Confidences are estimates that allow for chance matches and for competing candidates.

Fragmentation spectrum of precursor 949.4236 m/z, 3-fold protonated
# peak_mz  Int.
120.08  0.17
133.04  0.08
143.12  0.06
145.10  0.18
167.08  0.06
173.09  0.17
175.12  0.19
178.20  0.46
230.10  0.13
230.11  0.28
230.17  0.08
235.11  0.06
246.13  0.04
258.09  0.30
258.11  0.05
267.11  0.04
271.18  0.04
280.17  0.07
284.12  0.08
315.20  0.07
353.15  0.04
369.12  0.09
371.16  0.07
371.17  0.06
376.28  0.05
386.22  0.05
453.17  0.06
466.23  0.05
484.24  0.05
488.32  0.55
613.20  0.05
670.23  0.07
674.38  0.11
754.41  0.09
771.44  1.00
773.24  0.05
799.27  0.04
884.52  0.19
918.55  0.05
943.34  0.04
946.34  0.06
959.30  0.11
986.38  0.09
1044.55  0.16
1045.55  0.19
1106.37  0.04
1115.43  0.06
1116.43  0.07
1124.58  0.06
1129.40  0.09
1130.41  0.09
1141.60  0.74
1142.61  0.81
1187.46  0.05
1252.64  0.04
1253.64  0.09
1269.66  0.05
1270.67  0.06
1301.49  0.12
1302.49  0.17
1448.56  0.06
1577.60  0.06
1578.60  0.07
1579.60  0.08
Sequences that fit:
#1 TAGLC[+57.0215]EGC[+57.0215]HEADFEQPC[+57.0215]LPADSLLR (confident, 99%)
Explained intensity: 77%
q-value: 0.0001
Precursor neutral mass: 2845.249 Da
Order taken from the database: T1-A2, L4-H9, A11-D12, A20-D21, S22-L24
Labelled peaks: {"120.08": "immonium F", "133.04": "immonium C(cam)", "145.10": "a2", "173.09": "b2", "175.12": "y1", "230.10": "internal PC[+57.0215]-CO", "230.11": "b3", "258.09": "internal PC[+57.0215]", "258.11": "internal EQ", "267.11": "internal HE", "271.18": "y2-NH3", "284.12": "internal PAD", "371.16": "internal PADS", "371.17": "internal PC[+57.0215]L", "386.22": "y7++", "453.17": "internal HEAD", "484.24": "internal PADSL", "488.32": "y4", "674.38": "y6", "754.41": "y7-NH3", "771.44": "y7", "884.52": "y8", "986.38": "b9", "1044.55": "y9", "1045.55": "y9 13C", "1115.43": "b10", "1116.43": "b10 13C", "1124.58": "y10-NH3", "1141.60": "y10", "1142.61": "y10 13C", "1252.64": "y11-NH3", "1269.66": "y11", "1270.67": "y11 13C", "1301.49": "b12", "1302.49": "b12 13C", "1448.56": "b13", "1577.60": "b14", "1578.60": "b14 13C", "1579.60": "b14 13C2"}

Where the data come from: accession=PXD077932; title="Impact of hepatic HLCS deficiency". Organism of origin: Mus musculus. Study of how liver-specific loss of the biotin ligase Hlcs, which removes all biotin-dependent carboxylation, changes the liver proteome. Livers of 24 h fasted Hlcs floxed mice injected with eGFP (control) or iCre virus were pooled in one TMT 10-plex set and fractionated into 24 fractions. Recorded for this sample: run type: fraction series; material: liver; genotype: Hlcs floxed; time: 24 h fasted; tmt mix: eGFP-injected control and iCre-injected Hlcs liver knockout; fraction: 7. Proteolysis was carried out with trypsin. These are HCD spectra acquired on Orbitrap Fusion Lumos.